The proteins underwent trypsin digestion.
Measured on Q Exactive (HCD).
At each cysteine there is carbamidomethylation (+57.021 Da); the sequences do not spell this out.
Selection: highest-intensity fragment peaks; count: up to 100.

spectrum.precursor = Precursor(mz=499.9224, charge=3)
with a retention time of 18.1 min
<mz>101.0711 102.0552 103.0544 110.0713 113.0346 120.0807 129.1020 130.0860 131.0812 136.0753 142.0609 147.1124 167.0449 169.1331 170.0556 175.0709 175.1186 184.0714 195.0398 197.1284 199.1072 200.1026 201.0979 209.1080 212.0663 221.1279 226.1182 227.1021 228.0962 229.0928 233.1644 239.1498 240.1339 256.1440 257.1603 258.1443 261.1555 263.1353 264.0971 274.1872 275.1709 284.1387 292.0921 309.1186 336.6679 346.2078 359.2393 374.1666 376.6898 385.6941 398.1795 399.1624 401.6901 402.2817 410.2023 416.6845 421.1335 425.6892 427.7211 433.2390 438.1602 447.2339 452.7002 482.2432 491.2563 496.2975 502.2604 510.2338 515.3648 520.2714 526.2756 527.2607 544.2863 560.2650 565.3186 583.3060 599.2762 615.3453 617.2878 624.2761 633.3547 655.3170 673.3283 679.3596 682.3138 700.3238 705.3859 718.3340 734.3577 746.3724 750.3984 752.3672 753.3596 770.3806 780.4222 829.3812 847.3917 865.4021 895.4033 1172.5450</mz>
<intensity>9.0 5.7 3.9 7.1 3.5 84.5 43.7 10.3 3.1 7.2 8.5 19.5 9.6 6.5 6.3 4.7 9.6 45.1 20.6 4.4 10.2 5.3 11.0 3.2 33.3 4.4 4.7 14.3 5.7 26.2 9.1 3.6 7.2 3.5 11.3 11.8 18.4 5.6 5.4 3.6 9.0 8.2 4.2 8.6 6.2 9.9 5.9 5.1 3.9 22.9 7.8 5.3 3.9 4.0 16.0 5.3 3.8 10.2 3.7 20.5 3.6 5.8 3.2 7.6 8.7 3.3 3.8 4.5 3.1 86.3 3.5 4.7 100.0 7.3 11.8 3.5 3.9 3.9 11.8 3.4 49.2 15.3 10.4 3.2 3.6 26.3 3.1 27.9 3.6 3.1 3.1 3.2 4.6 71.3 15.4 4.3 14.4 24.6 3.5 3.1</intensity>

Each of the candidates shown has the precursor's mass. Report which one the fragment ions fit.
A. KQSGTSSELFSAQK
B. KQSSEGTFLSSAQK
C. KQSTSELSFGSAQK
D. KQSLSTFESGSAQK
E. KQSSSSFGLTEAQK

Best fit: B

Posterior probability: 0.99
Fragment assignments: 101.0711 imm(Q); 102.0552 imm(E); 120.0807 b(2)-H2O^2; 129.1020 y(1)-H2O; 130.0860 y(1)-NH3; 147.1124 y(1); 239.1498 b(2)-H2O; 240.1339 b(2)-NH3; 257.1603 b(2); 258.1443 y(2)-NH3; 275.1709 y(2); 346.2078 y(3); 374.1666 internal SSAQ; 433.2390 y(4); 502.2604 y(5)-H2O; 520.2714 y(5); 560.2650 b(5); 599.2762 b(6)-H2O; 615.3453 y(6)-H2O; 617.2878 b(6); 633.3547 y(6); 700.3238 b(7)-H2O; 718.3340 b(7); 780.4222 y(7); 847.3917 b(8)-H2O; 865.4021 b(8)
Probably co-isolated: NNPEPWNK (2+, m/z 499.74): 229.0928 b(2); 261.1555 y(2); 447.2339 y(3); 544.2863 y(4); 673.3283 y(5); 770.3806 y(6)